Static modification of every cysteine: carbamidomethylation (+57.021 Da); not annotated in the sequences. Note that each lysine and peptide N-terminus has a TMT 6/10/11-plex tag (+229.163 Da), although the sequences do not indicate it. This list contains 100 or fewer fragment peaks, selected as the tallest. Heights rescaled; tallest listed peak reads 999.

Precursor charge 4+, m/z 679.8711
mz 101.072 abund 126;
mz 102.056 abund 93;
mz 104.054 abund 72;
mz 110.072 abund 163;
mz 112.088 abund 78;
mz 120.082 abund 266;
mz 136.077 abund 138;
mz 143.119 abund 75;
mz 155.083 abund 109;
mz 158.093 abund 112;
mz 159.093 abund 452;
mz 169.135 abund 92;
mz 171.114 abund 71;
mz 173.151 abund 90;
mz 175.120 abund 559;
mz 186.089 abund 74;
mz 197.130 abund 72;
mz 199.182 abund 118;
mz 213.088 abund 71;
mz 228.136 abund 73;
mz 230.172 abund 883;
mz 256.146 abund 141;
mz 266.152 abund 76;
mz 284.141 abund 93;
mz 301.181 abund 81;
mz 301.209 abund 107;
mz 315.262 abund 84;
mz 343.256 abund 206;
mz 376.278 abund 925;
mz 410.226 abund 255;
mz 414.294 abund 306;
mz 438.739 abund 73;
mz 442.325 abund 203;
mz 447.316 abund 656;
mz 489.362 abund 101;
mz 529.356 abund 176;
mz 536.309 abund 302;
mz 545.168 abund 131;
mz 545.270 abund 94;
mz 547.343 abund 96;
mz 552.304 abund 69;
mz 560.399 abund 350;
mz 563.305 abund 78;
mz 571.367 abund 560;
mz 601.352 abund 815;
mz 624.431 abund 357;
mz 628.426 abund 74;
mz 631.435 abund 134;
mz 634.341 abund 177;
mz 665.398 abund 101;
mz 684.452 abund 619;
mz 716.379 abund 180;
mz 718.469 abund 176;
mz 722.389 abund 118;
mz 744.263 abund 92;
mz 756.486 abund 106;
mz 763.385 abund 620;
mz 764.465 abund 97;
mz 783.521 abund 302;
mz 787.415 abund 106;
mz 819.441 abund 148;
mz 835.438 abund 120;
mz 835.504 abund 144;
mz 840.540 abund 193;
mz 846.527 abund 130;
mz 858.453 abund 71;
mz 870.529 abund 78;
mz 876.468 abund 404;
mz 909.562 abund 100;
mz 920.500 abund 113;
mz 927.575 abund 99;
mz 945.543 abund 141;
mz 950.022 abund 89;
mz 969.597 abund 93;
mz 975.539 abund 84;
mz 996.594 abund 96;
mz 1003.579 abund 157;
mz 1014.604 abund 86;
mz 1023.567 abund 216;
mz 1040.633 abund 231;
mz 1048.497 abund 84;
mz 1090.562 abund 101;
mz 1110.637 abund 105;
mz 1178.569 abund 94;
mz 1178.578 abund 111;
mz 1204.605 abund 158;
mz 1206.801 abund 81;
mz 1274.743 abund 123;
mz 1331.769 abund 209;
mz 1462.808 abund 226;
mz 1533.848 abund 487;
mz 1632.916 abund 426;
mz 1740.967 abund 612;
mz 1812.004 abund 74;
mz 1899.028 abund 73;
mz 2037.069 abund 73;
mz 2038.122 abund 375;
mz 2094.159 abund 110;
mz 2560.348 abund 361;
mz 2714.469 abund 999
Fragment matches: 101.072 Imm-Q, 102.056 Imm-E, 230.172 whole tag, 315.262 a1, 343.256 b1, 376.278 y1, 442.325 b2, 447.316 y2, 545.168 int PDGCD, 560.399 y3, 571.367 b3, 631.435 y4, 684.452 b4, 718.469 y5, 783.521 b5, 840.540 b6, 846.527 y6, 909.562 b7-H2O, 927.575 b7, 996.594 b8-H2O, 1014.604 b8
Best match: LVEIVGSSPDGCDQAIQSAIAK
Certainty: firm, 99%
Modified residues: only the fixed ones | Molecular formula: C111[13C]8H200N28[15N]2O39S | Theoretical neutral mass: 2715.4519 Da | Mass error: +1.3 ppm | Intensity explained: 30% | Cleavages seen: 14 of 21 | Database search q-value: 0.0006 | Protein: Dodecin domain-containing protein (H16_B0177, Q0K4U6) | Taxon: Cupriavidus necator | Residues the ladder does not order: P9-I16

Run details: Taxon: Cupriavidus necator H16. Experimental condition: strain: H16; material: cells. Cleaved with trypsin. Spectra were acquired on Q Exactive. The peak lists were processed by MaxQuant, which moves fragments of known charge to their 1+ m/z.